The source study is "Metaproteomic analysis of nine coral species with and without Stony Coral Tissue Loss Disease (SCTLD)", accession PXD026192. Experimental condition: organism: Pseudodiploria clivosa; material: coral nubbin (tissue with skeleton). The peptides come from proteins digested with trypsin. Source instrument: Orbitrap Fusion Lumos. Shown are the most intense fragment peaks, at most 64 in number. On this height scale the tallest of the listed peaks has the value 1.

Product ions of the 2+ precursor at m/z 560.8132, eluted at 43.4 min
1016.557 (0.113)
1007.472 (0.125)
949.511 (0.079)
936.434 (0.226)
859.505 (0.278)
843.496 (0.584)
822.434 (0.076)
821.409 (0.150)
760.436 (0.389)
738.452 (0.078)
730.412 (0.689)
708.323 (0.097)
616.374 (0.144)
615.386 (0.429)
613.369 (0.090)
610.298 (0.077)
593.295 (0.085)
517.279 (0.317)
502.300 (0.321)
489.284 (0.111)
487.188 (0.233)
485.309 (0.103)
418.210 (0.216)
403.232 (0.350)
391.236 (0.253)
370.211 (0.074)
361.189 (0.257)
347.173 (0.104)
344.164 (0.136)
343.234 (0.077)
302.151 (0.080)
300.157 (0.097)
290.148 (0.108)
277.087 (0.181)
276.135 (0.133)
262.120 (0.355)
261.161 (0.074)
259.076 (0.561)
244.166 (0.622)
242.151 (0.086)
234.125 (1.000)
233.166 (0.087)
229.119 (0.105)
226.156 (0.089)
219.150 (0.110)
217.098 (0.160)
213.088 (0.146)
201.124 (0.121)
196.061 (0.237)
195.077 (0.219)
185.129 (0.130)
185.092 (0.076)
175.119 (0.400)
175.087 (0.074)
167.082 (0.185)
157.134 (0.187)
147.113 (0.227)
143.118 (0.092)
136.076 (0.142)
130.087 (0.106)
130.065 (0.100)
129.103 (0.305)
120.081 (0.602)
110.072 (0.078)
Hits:
#1 NFVFQAAVPK [secure]
Mods: none; Explained intensity: 38%; Cleavages seen: 7 of 9; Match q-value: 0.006; Precursor neutral mass: 1119.612 Da; Residues whose order the peaks leave open: N1-F2
Interpreted peaks:
m/z 120.081: imm F
m/z 129.103: y1-H2O
m/z 130.087: y1-NH3
m/z 147.113: y1
m/z 226.156: y2-H2O
m/z 234.125: a2
m/z 242.151: int(AAV)
m/z 244.166: y2
m/z 262.120: b2
m/z 343.234: y3
m/z 344.164: b3-NH3
m/z 347.173: int(FQA)
m/z 361.189: b3
m/z 370.211: int(QAAV)
m/z 418.210: int(FQAA)
m/z 485.309: y5
m/z 613.369: y6
m/z 760.436: y7
m/z 859.505: y8